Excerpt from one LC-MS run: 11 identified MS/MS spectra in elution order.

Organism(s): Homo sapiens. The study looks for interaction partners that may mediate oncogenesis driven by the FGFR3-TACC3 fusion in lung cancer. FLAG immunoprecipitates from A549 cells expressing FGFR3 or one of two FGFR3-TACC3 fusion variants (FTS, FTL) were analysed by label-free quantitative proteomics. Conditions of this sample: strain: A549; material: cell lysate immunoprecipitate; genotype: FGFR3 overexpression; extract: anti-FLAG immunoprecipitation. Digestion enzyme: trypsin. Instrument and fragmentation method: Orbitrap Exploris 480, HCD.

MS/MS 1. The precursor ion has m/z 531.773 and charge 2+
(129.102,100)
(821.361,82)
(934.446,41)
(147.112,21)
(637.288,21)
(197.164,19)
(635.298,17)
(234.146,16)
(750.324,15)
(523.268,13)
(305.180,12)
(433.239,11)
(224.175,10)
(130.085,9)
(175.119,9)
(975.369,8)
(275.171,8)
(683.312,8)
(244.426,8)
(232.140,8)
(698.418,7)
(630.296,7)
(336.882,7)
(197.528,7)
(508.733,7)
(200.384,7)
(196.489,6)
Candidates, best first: {"KLADSDQASK": 0.99}
Monoisotopic mass: 1061.5353 Da; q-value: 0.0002; Organism: Homo sapiens
Peak annotations:
  129.10 y1-H2O
  130.09 y1-NH3
  147.11 y1
  224.18 b2-H2O
  234.15 y2
  305.18 y3
  433.24 y4
  635.30 y6
  750.32 y7
  821.36 y8
  934.45 y9

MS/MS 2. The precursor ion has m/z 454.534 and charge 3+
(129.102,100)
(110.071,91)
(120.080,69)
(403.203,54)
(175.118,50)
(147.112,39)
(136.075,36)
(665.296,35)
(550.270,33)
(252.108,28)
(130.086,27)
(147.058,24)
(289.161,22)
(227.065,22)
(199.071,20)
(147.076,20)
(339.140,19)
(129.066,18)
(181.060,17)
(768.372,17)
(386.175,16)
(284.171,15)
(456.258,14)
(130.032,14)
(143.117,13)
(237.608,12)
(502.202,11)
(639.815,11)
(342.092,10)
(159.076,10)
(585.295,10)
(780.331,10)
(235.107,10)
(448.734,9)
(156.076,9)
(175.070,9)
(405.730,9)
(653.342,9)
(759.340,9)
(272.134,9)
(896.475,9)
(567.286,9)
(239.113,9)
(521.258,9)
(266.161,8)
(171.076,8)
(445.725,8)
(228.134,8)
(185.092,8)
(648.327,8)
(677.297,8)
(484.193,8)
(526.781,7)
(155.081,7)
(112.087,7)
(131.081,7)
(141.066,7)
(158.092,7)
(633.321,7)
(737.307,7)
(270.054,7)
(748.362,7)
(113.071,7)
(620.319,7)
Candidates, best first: {"HNSYTC[+71.0371]EATHK": 0.90}
Peak annotations:
  110.07 imm(H)
  129.10 y1-H2O
  130.09 y1-NH3
  136.08 imm(Y)
  147.11 y1
  252.11 b2
  266.16 y2-H2O
  284.17 y2
  339.14 b3
  456.26 y4
  484.19 b4-H2O
  502.20 b4
  567.29 y5-H2O
  585.30 y5
  759.34 y6

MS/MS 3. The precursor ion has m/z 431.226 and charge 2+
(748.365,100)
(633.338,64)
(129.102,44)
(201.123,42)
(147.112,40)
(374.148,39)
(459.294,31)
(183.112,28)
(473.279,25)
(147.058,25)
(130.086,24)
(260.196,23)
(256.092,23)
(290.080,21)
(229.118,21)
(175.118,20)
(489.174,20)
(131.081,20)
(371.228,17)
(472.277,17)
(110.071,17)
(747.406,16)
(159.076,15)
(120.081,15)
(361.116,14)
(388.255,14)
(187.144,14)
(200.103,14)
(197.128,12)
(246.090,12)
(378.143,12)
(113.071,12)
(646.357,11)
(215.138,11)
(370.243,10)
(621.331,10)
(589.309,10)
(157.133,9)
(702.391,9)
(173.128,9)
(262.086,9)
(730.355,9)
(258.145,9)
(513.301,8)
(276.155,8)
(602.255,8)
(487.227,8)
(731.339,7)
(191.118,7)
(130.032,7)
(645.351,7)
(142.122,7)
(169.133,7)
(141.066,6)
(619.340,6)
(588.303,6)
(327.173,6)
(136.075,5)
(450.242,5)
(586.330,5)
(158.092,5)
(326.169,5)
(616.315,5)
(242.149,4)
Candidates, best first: {"LDC[+71.0371]AQLK": 0.90}
Organism: Homo sapiens
Peak annotations:
  129.10 y1-H2O
  130.09 y1-NH3
  147.11 y1
  201.12 a2
  229.12 b2
  260.20 y2
  361.12 internal-DC[+71.0371]A
  370.24 y3-H2O
  371.23 y3-NH3
  374.15 internal-C[+71.0371]AQ
  388.26 y3
  459.29 y4
  489.17 internal-DC[+71.0371]AQ
  602.26 b5
  616.32 y5-NH3
  633.34 y5
  730.36 y6-H2O
  731.34 y6-NH3
  748.37 y6

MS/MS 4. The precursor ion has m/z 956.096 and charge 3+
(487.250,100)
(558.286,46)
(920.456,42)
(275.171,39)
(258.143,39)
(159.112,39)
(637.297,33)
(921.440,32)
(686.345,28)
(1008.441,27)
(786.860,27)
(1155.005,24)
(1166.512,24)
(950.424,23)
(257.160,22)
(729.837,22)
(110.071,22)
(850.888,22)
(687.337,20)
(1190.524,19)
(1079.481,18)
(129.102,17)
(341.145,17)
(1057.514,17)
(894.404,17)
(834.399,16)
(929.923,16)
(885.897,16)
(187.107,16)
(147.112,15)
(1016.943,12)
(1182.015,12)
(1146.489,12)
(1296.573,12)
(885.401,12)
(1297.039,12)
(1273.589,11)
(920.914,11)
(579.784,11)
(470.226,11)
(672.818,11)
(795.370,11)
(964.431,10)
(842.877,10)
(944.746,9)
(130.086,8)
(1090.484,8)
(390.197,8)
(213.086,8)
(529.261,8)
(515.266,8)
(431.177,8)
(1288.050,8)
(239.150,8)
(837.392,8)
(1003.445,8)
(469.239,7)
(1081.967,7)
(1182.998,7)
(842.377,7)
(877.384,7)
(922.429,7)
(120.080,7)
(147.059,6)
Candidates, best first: {"SVEDVRPHHTDANNQSAC[+71.0371]FEAPDQK": 0.90}
Organism: Homo sapiens
Peak annotations:
  110.07 imm(H)
  120.08 imm(F)
  129.10 y1-H2O
  130.09 y1-NH3
  147.11 y1
  159.11 a2
  187.11 b2
  213.09 internal-PD
  257.16 y2-H2O
  258.14 y2-NH3
  275.17 y2
  341.15 internal-PDQ
  390.20 y3
  431.18 b4
  469.24 y4-H2O
  470.23 y4-NH3
  487.25 y4
  529.26 b9++
  558.29 y5
  579.78 b10++
  637.30 b11++
  672.82 b12++
  686.35 b6
  729.84 b13++
  786.86 b14++
  834.40 y7
  842.38 b15-NH3++
  842.88 b15-NH3++ iso1
  850.89 b15++
  885.40 b16-H2O++
  885.90 b16-NH3++
  894.40 b16++
  920.46 b8
  920.91 b17-H2O++
  929.92 b17++
  950.42 precursor-NH3+++
  1008.44 y8
  1016.94 b18++
  1057.51 b9
  1079.48 y9
  1081.97 b19-NH3++
  1090.48 b19++
  1146.49 b20-NH3++
  1155.01 b20++
  1166.51 y10
  1182.02 b21-NH3++
  1190.52 b21++
  1273.59 b11
  1288.05 b23-NH3++

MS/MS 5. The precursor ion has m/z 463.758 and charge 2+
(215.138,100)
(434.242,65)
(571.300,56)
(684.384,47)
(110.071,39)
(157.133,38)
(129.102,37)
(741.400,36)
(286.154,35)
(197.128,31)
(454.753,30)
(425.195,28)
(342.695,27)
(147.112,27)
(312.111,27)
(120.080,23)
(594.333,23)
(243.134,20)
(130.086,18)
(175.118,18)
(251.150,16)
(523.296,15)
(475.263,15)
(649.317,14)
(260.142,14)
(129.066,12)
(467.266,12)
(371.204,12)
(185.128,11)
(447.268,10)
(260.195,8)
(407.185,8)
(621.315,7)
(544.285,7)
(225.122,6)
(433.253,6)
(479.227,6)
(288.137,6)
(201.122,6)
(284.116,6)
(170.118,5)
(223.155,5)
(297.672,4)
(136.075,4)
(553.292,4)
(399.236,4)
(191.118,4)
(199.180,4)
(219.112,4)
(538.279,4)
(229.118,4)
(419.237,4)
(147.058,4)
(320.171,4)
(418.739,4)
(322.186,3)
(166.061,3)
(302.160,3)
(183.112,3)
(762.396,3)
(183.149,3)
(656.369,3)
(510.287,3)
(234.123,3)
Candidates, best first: {"EILHC[+71.0371]LK": 0.90}
Organism: Homo sapiens
Peak annotations:
  110.07 imm(H)
  129.10 y1-H2O
  130.09 y1-NH3
  147.11 y1
  215.14 a2
  223.16 internal-LH-CO
  225.12 b2-H2O
  243.13 b2
  251.15 internal-LH
  260.14 internal-C[+71.0371]L-CO
  260.20 y2
  284.12 internal-HC[+71.0371]-CO
  286.15 y4++
  288.14 internal-C[+71.0371]L
  312.11 internal-HC[+71.0371]
  342.70 y5++
  399.24 y6++
  425.20 internal-LHC[+71.0371]
  434.24 y3
  454.75 precursor-H2O++
  475.26 b4-H2O
  538.28 internal-ILHC[+71.0371]
  553.29 y4-H2O
  571.30 y4
  684.38 y5
  762.40 b6-H2O

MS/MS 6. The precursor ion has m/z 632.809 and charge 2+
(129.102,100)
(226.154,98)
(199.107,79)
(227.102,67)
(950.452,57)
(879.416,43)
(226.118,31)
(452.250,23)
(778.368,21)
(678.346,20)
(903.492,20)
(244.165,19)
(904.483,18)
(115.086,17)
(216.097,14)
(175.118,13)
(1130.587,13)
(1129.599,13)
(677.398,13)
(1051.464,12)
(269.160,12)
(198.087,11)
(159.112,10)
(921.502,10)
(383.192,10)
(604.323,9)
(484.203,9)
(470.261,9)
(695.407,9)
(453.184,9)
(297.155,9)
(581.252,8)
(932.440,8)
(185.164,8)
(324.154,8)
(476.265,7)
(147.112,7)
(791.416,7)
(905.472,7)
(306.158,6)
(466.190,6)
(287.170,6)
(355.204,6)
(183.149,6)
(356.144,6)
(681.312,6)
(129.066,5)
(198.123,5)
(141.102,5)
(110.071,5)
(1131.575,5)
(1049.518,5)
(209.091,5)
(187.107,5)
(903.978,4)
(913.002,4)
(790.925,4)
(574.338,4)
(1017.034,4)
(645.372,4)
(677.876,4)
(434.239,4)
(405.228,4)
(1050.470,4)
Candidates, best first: {"AGSVATC[+71.0371]QAVMR": 0.90}
Organism: Homo sapiens
Peak annotations:
  129.07 b2
  175.12 y1
  198.09 b3-H2O
  216.10 b3
  297.16 b4-H2O
  306.16 y2
  405.23 y3
  476.27 y4
  604.32 y5
  778.37 y6
  879.42 y7
  932.44 y8-H2O
  950.45 y8
  1049.52 y9

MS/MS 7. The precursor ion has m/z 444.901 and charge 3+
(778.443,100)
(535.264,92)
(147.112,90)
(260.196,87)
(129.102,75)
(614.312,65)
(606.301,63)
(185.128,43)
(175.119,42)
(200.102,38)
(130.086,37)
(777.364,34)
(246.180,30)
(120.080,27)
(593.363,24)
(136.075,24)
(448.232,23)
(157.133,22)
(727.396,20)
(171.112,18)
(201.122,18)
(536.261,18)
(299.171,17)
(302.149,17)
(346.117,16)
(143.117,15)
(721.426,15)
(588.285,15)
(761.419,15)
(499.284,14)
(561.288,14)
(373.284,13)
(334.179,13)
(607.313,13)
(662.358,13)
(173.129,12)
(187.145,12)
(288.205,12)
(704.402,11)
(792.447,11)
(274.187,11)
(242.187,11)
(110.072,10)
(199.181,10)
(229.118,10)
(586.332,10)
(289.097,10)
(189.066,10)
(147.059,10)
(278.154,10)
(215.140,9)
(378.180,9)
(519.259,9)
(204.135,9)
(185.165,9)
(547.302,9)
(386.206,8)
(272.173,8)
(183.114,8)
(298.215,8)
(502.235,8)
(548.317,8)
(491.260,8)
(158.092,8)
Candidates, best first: {"KAEGLDLASC[+71.0371]VR": 0.90}
Organism: Homo sapiens
Peak annotations:
  158.09 y1-NH3
  175.12 y1
  183.11 b2-NH3
  274.19 y2
  386.21 b4
  448.23 y3
  499.28 b5
  535.26 y4
  588.29 y5-H2O
  606.30 y5
  614.31 b6
  727.40 b7

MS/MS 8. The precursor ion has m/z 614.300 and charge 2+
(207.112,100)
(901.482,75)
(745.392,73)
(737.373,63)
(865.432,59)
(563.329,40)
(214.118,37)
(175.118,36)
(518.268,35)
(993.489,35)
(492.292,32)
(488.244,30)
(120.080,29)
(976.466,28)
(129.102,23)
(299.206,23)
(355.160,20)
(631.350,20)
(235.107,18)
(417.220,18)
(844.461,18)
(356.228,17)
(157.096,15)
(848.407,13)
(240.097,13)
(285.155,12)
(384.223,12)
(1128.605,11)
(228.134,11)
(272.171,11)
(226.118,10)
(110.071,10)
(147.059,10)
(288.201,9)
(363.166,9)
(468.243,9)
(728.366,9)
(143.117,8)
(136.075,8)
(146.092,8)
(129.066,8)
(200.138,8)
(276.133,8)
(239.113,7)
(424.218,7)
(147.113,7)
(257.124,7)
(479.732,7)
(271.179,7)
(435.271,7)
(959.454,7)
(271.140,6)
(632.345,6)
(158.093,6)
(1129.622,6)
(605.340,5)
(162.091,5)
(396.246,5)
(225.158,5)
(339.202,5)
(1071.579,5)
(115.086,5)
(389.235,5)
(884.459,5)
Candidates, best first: {"SFQQC[+71.0371]AGFIR": 0.90}
Organism: Homo sapiens
Peak annotations:
  120.08 imm(F)
  129.07 internal-AG
  158.09 y1-NH3
  175.12 y1
  207.11 a2
  235.11 b2
  257.12 internal-QQ
  271.18 y2-NH3
  276.13 internal-FQ
  288.20 y2
  363.17 b3
  435.27 y3
  492.29 y4
  563.33 y5
  737.37 y6
  848.41 y7-NH3
  865.43 y7
  976.47 y8-NH3
  993.49 y8
Probably mixed in: VGGLGVNLTGANR [z=2] - b2 157.10, b3 214.12, b5 384.22, y4 417.22, y5 518.27, y6 631.35, y7 745.39, y8 844.46, y9 901.48, y12 1128.61

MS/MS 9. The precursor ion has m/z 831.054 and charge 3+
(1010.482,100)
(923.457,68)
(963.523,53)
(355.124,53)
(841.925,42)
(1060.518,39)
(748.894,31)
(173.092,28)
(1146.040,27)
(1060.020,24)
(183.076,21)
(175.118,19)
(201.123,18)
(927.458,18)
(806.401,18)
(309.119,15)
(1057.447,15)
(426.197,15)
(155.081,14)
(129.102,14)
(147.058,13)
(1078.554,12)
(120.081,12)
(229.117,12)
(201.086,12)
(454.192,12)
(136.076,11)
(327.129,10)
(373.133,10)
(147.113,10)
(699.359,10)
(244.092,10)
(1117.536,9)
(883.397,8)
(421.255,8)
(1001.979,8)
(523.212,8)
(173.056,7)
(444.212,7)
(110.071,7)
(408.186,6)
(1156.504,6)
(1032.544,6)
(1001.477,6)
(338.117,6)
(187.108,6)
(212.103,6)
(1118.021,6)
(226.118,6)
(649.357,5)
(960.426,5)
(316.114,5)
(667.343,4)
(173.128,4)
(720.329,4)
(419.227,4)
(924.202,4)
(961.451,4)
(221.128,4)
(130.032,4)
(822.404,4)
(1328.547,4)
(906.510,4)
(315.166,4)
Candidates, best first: {"EAGDVC[+71.0371]YADVYRDGTGVVEFVR": 0.90}
Organism: Homo sapiens
Peak annotations:
  120.08 imm(F)
  136.08 imm(Y)
  173.06 internal-GD
  173.09 a2
  175.12 y1
  183.08 b2-H2O
  201.09 b2
  201.12 internal-VE-CO
  229.12 internal-VE
  244.09 internal-AGD
  315.17 internal-GTGV
  338.12 internal-C[+71.0371]Y
  355.12 b4-H2O
  373.13 b4
  421.26 y3
  454.19 b5-H2O
  649.36 y5
  699.36 y12++
  748.89 y13++
  806.40 y14++
  841.93 y15++
  906.51 y8
  923.46 y16++
  963.52 y9
  1001.48 y17-H2O++
  1001.98 y17-NH3++
  1010.48 y17++
  1060.02 y18++
  1060.52 y18++ iso1
  1078.55 y10
  1117.54 y19++
  1146.04 y20++

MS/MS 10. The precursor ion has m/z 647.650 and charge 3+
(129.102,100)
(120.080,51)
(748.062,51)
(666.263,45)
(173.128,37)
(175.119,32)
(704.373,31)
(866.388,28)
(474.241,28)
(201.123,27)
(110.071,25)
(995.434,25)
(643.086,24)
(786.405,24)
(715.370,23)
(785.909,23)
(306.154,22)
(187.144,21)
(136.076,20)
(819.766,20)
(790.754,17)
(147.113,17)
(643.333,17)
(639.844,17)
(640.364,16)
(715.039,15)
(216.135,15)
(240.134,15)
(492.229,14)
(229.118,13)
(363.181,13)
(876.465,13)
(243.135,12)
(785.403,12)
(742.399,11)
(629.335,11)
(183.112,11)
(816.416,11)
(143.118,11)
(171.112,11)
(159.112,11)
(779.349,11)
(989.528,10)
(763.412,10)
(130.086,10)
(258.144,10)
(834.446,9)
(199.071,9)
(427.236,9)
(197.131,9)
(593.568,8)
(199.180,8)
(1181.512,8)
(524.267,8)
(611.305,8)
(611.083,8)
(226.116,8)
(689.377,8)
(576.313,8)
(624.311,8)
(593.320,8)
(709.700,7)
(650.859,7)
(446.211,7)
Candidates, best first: {"EKFEILSVESLC[+71.0371]EGMR": 0.90}
Organism: Homo sapiens
Peak annotations:
  120.08 imm(F)
  175.12 y1
  240.13 b2-H2O
  258.14 b2
  306.15 y2
  363.18 y3
  492.23 y4
  629.34 b5-H2O
  666.26 y5
  742.40 b6-H2O
  779.35 y6
  866.39 y7
  995.43 y8
  1181.51 y10

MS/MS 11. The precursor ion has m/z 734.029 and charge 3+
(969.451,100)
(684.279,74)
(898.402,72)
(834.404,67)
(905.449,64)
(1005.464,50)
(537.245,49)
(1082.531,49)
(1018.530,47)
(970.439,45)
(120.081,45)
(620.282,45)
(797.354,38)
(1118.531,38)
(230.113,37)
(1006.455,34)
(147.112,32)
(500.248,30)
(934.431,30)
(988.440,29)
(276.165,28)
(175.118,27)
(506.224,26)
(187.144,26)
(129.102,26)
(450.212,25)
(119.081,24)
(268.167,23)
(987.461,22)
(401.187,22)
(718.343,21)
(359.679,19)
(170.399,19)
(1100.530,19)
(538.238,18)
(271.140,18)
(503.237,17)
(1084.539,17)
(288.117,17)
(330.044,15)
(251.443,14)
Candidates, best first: {"TQGNVFATDAILATLM[+15.9949]SC[+71.0371]TR": 0.90}
Organism: Homo sapiens
Peak annotations:
  120.08 imm(F)
  175.12 y1
  230.11 b2
  271.14 internal-GNV
  276.17 y2
  288.12 internal-ATD
  450.21 y3
  500.25 b5
  537.25 y4
  620.28 y5-CH4SO
  684.28 y5
  718.34 b7
  797.35 y6
  898.40 y7
  905.45 y8-CH4SO
  934.43 b9
  969.45 y8
  987.46 b10-H2O
  988.44 b10-NH3
  1005.46 b10
  1018.53 y9-CH4SO
  1082.53 y9
  1100.53 b11-H2O
  1118.53 b11